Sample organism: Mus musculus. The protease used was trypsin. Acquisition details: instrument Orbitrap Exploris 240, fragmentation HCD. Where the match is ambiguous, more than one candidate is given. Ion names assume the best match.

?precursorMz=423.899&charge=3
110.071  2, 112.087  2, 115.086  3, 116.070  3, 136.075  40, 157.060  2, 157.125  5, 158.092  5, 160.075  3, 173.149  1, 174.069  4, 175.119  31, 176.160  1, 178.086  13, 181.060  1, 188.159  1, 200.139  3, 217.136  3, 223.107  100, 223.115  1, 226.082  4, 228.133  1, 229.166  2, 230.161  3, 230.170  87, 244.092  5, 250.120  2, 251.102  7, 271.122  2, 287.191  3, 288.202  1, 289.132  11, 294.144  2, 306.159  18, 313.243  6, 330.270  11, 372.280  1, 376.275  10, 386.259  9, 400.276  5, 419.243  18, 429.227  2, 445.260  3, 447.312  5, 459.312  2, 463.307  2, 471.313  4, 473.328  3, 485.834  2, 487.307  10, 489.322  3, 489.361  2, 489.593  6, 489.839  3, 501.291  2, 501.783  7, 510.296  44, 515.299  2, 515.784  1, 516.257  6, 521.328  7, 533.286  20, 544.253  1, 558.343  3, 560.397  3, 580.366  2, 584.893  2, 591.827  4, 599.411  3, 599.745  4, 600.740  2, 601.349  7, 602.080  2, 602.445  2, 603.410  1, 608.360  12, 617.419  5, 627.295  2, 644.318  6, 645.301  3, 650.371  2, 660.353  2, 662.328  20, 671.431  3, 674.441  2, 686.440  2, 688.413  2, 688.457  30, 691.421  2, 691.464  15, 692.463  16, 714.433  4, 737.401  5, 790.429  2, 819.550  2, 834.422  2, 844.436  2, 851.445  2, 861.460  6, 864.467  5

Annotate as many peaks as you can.
223.11 = a(2), 230.17 = cleaved tag, 510.30 = y(6)++, 136.08 = Imm-Y, 175.12 = y(1), 533.29 = y(4), 662.33 = y(5), 306.16 = y(2), 419.24 = y(3), 608.36 = b(3), 289.13 = y(2)-NH3, 487.31 = internal-K[TMT6plex]E, 501.78 = y(6)-NH3++, 251.10 = b(2), 521.33 = internal-YK[TMT6plex], 601.35 = internal-K[TMT6plex]EN, 516.26 = y(4)-NH3, 644.32 = y(5)-H2O, 244.09 = internal-EN, 158.09 = y(1)-NH3, 737.40 = b(4), 226.08 = internal-EN-H2O, 591.83 = y(7)++, 714.43 = internal-K[TMT6plex]ENI, 200.14 = internal-NI-CO, 645.30 = y(5)-NH3, 112.09 = Imm-R-NH3, 501.29 = y(6)-H2O++, 650.37 = internal-YK[TMT6plex]E, 580.37 = a(3), 851.45 = b(5), 459.31 = internal-K[TMT6plex]E-CO, 834.42 = b(5)-NH3, 228.13 = internal-NI

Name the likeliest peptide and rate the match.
{"SYK[TMT6plex]ENIMR": "99%"}